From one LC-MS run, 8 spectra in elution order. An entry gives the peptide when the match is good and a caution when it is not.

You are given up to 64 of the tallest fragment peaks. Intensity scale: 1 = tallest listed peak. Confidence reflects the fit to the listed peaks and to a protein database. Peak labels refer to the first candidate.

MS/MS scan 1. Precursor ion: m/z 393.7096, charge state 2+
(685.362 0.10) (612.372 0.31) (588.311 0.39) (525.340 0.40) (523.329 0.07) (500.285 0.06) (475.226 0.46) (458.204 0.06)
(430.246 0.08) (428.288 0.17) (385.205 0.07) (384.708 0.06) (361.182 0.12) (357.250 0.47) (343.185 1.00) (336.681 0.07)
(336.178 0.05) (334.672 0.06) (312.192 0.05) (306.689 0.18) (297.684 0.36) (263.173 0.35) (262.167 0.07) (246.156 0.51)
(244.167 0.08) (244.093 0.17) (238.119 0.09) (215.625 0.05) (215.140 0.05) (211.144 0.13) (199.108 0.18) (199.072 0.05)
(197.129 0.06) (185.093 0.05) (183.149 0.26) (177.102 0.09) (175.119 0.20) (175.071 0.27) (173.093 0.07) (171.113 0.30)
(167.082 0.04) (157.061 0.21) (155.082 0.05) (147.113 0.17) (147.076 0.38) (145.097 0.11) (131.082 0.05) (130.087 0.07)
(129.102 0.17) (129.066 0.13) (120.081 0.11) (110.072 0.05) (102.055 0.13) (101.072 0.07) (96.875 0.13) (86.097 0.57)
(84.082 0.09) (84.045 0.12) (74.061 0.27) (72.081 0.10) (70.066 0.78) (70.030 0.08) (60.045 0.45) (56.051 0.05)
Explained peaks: y1 +R at 175.119; y2 +A at 246.156; y3 +N(deam) at 361.182; y4 +N at 475.226; y4++ at 238.119; y5 +L at 588.311; y6 +P at 685.362; y6++ at 343.185; b2 +TP at 199.108; b3 +L at 312.192; y4-NH3 at 458.204; y6-NH3++ at 334.672; a1 at 74.061; a2 at 171.113; internal PL-CO at 183.149; internal PL at 211.144; P immonium at 70.066; L/I immonium at 86.097
Top candidate: TPLNN(deam)AR
How sure: secure
Competing matches: none
PTMs: deamidation on N5
Calculated monoisotopic mass: 785.4032 Da
Stretches of unproven order: none

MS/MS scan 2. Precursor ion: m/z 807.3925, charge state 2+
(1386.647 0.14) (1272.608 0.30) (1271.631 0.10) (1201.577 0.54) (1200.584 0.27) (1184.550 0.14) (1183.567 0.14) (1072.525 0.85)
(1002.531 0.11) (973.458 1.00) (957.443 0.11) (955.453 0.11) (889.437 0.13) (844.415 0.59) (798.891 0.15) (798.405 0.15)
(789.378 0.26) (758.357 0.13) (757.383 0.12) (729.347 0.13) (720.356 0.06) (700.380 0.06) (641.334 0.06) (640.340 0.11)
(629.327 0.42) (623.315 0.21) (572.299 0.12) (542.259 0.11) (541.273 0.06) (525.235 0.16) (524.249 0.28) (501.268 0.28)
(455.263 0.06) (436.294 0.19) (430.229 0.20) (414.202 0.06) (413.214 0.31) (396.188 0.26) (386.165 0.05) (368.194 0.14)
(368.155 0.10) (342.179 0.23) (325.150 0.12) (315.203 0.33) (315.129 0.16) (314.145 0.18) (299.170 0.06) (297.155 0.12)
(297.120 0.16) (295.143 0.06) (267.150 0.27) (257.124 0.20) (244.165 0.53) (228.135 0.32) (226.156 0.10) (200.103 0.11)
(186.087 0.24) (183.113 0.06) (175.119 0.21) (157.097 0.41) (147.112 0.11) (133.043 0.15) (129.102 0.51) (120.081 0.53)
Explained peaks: y1 +K at 147.112; y2 +P at 244.165; y3 +A at 315.203; y4 +D at 430.229; y5 +A at 501.268; y6 +A at 572.299; y7 +G at 629.327; y8 +Q at 757.383; y9 +S at 844.415; y10 +E at 973.458; y11 +V at 1072.525; y12 +Q(deam) at 1201.577; y13 +A at 1272.608; y14 +N at 1386.647; y15++ +A at 729.347; b2 +GV at 157.097; b3 +A at 228.135; b4 +N at 342.179; b5 +A at 413.214; b6 +Q(deam) at 542.259; b13 at 1184.550; y2-H2O at 226.156; y9-NH3++ at 414.202; y10-H2O at 955.453; y12-H2O at 1183.567; b4-NH3 at 325.150; b5-NH3 at 396.188; b6-H2O at 524.249; b6-NH3 at 525.235; b7-H2O at 623.315; a2 at 129.102; internal AN at 186.087; internal GAA at 200.103; internal ANA at 257.124; internal NAQ(deam) at 315.129; internal ANAQ(deam) at 386.165
Top candidate: GVANAQ(deam)VESQGAADAPK
How sure: probable
Competing matches: none
PTMs: deamidation on Q6
Calculated monoisotopic mass: 1612.7693 Da
Stretches of unproven order: G1-V2

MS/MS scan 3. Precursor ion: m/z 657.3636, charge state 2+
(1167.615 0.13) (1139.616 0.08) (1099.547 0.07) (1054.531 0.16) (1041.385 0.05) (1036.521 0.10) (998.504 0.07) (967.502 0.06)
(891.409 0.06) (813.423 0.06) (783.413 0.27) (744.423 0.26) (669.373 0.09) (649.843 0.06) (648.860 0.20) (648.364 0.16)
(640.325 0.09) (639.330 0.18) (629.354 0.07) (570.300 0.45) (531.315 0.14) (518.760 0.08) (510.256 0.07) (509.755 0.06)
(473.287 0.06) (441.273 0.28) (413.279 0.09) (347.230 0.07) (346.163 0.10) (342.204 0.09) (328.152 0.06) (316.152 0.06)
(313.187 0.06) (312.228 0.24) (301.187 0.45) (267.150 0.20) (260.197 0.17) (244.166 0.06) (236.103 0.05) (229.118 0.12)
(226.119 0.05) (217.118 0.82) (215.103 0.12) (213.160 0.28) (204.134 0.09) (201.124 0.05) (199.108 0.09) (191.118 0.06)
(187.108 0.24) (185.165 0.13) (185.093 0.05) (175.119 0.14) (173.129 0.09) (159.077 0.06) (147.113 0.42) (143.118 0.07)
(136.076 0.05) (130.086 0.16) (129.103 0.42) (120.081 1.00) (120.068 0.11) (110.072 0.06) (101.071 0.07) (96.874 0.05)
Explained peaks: y1 +K at 147.113; y2 +I at 260.197; y3 +S at 347.230; y5 +PS at 531.315; y7 +VN at 744.423; b5 at 570.300; b6 +V at 669.373; b7 +N at 783.413; b9 +PS at 967.502; b10 +S at 1054.531; b11 +I at 1167.615; y1-H2O at 129.103; y1-NH3 at 130.086; y11-H2O at 1139.616; b10-H2O at 1036.521; b10-H2O++ at 518.760; p-H2O++ at 648.364; Q immonium at 101.071; p-H2O++ iso1 at 648.860
Top candidate: RIGQN(deam)VNPSSIK
How sure: probable
Competing matches: none
PTMs: deamidation on N5
Calculated monoisotopic mass: 1312.7099 Da
Stretches of unproven order: R1-N5, P8-S9

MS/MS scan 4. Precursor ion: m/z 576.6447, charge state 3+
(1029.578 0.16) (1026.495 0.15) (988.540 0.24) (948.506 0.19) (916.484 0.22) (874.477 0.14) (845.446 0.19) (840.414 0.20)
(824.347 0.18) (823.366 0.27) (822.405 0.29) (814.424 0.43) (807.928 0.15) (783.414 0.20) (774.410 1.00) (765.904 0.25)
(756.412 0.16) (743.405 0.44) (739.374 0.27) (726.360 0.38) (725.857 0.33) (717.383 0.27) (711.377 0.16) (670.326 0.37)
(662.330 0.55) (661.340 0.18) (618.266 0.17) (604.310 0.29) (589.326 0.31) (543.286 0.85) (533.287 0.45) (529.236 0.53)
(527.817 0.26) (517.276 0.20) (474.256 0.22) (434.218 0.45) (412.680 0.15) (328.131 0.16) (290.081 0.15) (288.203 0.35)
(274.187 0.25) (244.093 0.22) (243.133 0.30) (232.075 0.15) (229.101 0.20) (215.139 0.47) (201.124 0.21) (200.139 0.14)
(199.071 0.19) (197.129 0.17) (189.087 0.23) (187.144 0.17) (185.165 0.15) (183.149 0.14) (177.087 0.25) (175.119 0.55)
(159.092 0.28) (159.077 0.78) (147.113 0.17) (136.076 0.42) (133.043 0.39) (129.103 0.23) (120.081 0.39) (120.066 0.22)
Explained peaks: y1 +R at 175.119; y2 +L at 288.203; y4 +ND at 517.276; y6 +SI at 717.383; y7 +G at 774.410; y9 +TL at 988.540; b5 at 529.236; b7 +PI at 739.374; b8 +T at 840.414; b8-H2O at 822.405; a7 at 711.377; internal AGD at 244.093
Top candidate: RAGDEPITLGSINDLR isolated at M+1
How sure: secure
Competing matches: none
PTMs: none
Calculated monoisotopic mass: 1725.9010 Da
Stretches of unproven order: R1-E5, P6-I7, S11-I12, N13-D14

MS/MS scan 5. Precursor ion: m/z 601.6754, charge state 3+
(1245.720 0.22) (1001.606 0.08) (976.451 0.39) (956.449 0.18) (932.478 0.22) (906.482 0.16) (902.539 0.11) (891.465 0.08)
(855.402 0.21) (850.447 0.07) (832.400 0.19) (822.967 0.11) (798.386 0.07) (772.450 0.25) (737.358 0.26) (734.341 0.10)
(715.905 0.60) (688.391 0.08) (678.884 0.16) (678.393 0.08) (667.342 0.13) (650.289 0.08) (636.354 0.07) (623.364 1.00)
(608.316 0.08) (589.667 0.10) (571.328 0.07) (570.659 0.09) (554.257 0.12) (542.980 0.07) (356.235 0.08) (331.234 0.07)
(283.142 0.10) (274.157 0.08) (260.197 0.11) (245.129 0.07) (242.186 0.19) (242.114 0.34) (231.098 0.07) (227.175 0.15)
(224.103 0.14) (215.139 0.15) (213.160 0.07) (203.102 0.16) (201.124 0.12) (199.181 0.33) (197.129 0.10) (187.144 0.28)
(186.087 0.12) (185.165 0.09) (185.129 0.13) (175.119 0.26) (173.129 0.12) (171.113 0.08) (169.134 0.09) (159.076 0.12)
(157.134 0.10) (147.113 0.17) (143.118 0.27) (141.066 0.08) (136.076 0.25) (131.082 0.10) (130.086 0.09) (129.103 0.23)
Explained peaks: y1 +K at 147.113; y2 +L at 260.197; y3 +A at 331.234; y8 at 902.539; y9 +V at 1001.606; y11 +PF at 1245.720; y11++ at 623.364; y13++ +GQ at 715.905; y14++ +L at 772.450; y15++ +T at 822.967; b2 +GT at 159.076; y1-H2O at 129.103; y1-NH3 at 130.086; y2-H2O at 242.186; y12-H2O++ at 678.393; y12-NH3++ at 678.884; b2-H2O at 141.066; b3-H2O at 242.114; a2 at 131.082; internal GQP at 283.142
Top candidate: GTTLGQPFVK(cam)DATVALK
How sure: uncertain
Competing matches: GTTLGQPFVKD(cam)ATVALK, outside chance

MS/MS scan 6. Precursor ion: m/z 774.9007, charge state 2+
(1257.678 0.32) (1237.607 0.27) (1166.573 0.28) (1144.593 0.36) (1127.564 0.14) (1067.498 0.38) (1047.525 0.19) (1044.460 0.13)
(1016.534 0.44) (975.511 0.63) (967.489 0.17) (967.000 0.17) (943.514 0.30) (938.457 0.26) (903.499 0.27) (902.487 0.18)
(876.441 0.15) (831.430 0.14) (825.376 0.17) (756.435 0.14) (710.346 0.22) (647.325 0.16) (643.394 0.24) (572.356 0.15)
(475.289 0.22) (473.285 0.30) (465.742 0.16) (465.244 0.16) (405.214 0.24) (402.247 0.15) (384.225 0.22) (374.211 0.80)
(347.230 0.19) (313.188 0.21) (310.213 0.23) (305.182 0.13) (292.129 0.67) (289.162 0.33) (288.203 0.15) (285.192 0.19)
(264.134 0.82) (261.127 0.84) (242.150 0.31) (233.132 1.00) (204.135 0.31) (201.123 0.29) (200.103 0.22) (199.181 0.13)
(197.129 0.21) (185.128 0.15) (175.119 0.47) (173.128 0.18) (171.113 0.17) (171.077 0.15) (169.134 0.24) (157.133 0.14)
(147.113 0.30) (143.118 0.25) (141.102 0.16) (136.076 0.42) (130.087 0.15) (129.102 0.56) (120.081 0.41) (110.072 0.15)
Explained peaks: y1 +R at 175.119; y3 +GG at 289.162; y4 +L at 402.247; y5 +A at 473.285; y6 +V at 572.356; y7 +A at 643.394; y9 +QM at 902.487; y10 +N at 1016.534; y11 +Q at 1144.593; y12 +L at 1257.678; b2 +(cam)-AY at 292.129; b3 +L at 405.214; b5 +QN at 647.325; y11-NH3 at 1127.564; a2 at 264.134; internal AVA at 242.150; Y immonium at 136.076
Top candidate: (cam)-AYLQNQMAVALGGR
How sure: favoured
Competing matches: none

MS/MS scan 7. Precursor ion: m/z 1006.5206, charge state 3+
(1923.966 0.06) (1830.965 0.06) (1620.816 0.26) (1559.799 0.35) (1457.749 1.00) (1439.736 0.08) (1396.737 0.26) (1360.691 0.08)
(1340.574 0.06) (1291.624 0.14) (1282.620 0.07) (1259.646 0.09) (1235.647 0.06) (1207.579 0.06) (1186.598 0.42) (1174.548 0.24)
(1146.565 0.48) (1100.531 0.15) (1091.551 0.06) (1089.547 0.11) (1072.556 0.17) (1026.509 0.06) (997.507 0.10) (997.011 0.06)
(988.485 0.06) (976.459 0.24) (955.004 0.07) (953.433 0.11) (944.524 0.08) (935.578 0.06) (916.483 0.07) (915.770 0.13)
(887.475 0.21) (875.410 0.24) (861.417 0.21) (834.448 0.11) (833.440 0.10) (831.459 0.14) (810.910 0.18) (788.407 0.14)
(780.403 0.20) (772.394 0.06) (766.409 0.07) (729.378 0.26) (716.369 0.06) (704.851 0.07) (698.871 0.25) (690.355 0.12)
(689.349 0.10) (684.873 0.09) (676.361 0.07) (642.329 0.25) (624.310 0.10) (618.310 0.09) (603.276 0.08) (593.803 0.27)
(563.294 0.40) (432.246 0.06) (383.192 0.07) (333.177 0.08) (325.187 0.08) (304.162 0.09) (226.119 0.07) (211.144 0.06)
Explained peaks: y3 +ADK at 333.177; y4 +V at 432.246; y6 +GE at 618.310; y7 +A at 689.349; y9 +GE at 875.410; y10 +T at 976.459; y11 +L at 1089.547; y12 +G at 1146.565; y13 +L at 1259.646; y14 +T at 1360.691; y15 +P at 1457.749; y15++ at 729.378; y16 +Y at 1620.816; y16++ at 810.910; y18 +PI at 1830.965; b5 at 563.294; b7 +PQ at 788.407; b8 +V at 887.475; b10 +GQ at 1072.556; b11 +N at 1186.598; b11++ at 593.803; b12++ +P at 642.329; b13 +I at 1396.737; b13++ at 698.871; b14 +Y at 1559.799; b14++ at 780.403; y15-H2O at 1439.736; b13-NH3++ at 690.355; internal PI at 211.144; internal PQ at 226.119; internal PQV at 325.187; internal PQVGQN at 624.310
Top candidate: RTAAYPQVGQNPIYPTLGLTGEAGEVADK isolated at M+1
How sure: secure
Competing matches: none
PTMs: none
Calculated monoisotopic mass: 3015.5302 Da
Stretches of unproven order: R1-Y5, P6-Q7, G9-Q10, G21-E22, G24-E25, A27-K29

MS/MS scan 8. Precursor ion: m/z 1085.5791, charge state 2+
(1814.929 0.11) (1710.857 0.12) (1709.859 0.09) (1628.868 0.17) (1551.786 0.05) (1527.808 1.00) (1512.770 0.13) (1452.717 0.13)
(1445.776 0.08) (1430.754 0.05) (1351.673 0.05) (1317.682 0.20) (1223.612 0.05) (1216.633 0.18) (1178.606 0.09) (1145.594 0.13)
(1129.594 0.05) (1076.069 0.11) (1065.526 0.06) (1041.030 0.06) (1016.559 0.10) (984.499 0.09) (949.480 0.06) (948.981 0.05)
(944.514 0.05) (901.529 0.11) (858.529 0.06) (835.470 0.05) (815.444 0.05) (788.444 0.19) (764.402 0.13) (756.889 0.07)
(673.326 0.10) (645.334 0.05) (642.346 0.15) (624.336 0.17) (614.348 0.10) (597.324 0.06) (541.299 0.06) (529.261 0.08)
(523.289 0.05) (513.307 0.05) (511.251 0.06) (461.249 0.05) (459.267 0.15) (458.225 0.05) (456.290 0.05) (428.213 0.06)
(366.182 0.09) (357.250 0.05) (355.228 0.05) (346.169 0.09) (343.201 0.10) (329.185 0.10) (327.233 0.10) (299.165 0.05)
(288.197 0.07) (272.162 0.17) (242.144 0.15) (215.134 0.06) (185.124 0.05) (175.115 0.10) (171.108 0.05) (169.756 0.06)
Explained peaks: y4 at 456.290; y7 +GFQ at 788.444; y8 +I at 901.529; y9 +D at 1016.559; y10 +E at 1145.594; y11 +A at 1216.633; y12 +T at 1317.682; y13 +L at 1430.754; y14 +P at 1527.808; y14++ at 764.402; y15 +T at 1628.868; y17 +GE at 1814.929; b4 at 355.228; b6 +GE at 541.299; b7 +T at 642.346; y19-NH3++ at 984.499; b6-H2O at 523.289; b7-H2O at 624.336; a6 at 513.307; a7 at 614.348; p-H2O++ at 1076.069
Top candidate: LAGLGETPLTAEDIGFQLAPR isolated at M+1
How sure: secure
Competing matches: none
PTMs: none
Calculated monoisotopic mass: 2168.1477 Da
Stretches of unproven order: L1-L4, G5-E6, G15-Q17, L18-R21

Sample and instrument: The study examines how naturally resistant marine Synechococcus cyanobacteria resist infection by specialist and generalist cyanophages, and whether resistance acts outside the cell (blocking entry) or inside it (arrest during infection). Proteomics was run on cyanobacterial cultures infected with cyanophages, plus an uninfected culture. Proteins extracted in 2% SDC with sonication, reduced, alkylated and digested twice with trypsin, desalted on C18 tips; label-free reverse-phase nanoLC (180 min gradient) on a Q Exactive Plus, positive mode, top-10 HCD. Recorded for this sample: organism: Synechococcus; treatment: cyanophage infection. Protease: trypsin. Frag. method: HCD.